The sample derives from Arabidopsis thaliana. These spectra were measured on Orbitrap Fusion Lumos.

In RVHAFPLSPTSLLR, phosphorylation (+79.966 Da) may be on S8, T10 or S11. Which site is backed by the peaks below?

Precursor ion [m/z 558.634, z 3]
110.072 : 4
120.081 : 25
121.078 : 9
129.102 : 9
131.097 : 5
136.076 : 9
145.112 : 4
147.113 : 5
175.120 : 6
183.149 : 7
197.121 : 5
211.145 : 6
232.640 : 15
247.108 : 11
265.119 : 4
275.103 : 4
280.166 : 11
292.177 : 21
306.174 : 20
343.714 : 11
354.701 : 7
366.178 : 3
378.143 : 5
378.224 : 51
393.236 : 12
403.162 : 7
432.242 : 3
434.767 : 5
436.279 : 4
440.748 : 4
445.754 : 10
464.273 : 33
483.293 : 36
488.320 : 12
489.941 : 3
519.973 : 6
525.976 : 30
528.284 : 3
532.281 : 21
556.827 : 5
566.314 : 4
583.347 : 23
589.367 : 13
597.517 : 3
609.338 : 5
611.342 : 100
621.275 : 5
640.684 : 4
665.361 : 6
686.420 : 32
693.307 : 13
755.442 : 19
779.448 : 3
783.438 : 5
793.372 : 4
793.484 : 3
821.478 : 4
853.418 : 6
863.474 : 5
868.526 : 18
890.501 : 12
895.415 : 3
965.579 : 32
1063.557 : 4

The site is S8: RVHAFPLS(+79.97)PTSLLR. Supporting ion data: y6^2+ at 343.714, y5 at 589.367 and y6 at 686.420. Fit: S8, not T10. Localization to S8 is in line with y4 at 488.320, y5 at 589.367 and y6 at 686.420; localization to S11 is not.

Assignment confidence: confident
Annotation:
175.120 → y1
488.320 → y4
589.367 → y5
686.420 → y6
343.714 → y6^2+
853.418 → y7
1063.557 → y9
532.281 → y9^2+
393.236 → b3
197.121 → b3^2+
464.273 → b4
232.640 → b4^2+
611.342 → b5
306.174 → b5^2+
354.701 → b6^2+
821.478 → b7
755.442 → y7-H3PO4
378.224 → y7-H3PO4^2+
868.526 → y8-H3PO4
434.767 → y8-H3PO4^2+
965.579 → y9-H3PO4
483.293 → y9-H3PO4^2+
556.827 → y10-H3PO4^2+
120.081 → b2-NH3^2+
890.501 → b8-H3PO4
445.754 → b8-H3PO4^2+
436.279 → a4
583.347 → a5
793.484 → a7
525.976 → prec-H3PO4^3+
183.149 → int(PL-CO)
211.145 → int(PL)
378.143 → int(PLS(+79.97))
110.072 → imm H